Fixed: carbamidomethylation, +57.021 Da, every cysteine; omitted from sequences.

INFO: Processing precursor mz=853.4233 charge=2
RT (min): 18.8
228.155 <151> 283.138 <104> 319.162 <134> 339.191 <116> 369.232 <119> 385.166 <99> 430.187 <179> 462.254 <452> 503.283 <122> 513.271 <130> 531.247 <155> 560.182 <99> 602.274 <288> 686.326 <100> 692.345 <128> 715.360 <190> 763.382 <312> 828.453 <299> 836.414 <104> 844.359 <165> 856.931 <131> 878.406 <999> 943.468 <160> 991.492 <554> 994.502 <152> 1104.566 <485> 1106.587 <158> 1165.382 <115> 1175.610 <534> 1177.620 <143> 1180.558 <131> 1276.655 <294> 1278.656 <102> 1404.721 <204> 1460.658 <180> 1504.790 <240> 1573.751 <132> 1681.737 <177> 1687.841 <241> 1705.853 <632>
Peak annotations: 878.406 y8, 1705.853 parent, 991.492 y9, 1175.610 y11, 1104.566 y10, 462.254 y4, 763.382 y7, 828.453 b8, 1276.655 y12, 602.274 b6, 1404.721 y13, 715.360 b7, 430.187 b4, 943.468 b9, 531.247 b5, 692.345 y6
Best match: SDVQTALLDATESDLK
Chance of being right: 99%
Mods: none
Molecular formula: C71H120N18O30
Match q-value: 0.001
Species: Halobacterium salinarum

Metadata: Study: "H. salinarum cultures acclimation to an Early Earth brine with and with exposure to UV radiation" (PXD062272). Organism of origin: Halobacterium salinarum NRC-1. Recorded for this sample: strain: NRC-1; material: cell envelope extract; extract: cell envelope proteins, tryptic digest. Protease for the digest: trypsin. What were the spectra measured on? maXis.